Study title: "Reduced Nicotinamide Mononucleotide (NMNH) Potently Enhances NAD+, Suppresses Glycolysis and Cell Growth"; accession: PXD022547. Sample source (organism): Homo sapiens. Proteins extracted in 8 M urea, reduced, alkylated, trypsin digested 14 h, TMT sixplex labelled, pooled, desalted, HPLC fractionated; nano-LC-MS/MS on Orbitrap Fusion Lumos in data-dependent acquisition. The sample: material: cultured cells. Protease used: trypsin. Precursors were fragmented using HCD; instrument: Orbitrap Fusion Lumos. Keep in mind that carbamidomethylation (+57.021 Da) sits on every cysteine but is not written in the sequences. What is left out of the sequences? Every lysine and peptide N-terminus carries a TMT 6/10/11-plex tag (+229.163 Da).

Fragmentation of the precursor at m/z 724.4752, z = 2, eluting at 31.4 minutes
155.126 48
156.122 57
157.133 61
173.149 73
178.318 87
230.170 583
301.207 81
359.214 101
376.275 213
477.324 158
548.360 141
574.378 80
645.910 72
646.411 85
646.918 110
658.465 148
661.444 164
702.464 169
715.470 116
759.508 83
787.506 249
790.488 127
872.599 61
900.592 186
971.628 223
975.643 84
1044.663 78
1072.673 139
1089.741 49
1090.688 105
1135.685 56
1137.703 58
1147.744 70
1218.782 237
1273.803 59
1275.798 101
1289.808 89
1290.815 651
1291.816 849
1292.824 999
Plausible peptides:
- AKELATK (prob. 99%)
Calculated mass: 1446.9378 Da
Error: -1.4 ppm
Intensity explained: 40%
From protein: Large ribosomal subunit protein eL8 (RPL7A, P62424)
Location: 258-264
Organism: Homo sapiens
Measured neutral mass: 1446.936 Da
Order not fixed by the main ion series: none
Peak labels: 230.170 = intact tag; 301.207 = b1; 376.275 = y1; 477.324 = y2; 548.360 = y3; 574.378 = y6(2+); 658.465 = b2; 661.444 = y4; 715.470 = precursor-18(2+); 759.508 = a3; 787.506 = b3; 790.488 = y5; 872.599 = a4; 900.592 = b4; 971.628 = b5; 1072.673 = b6; 1147.744 = y6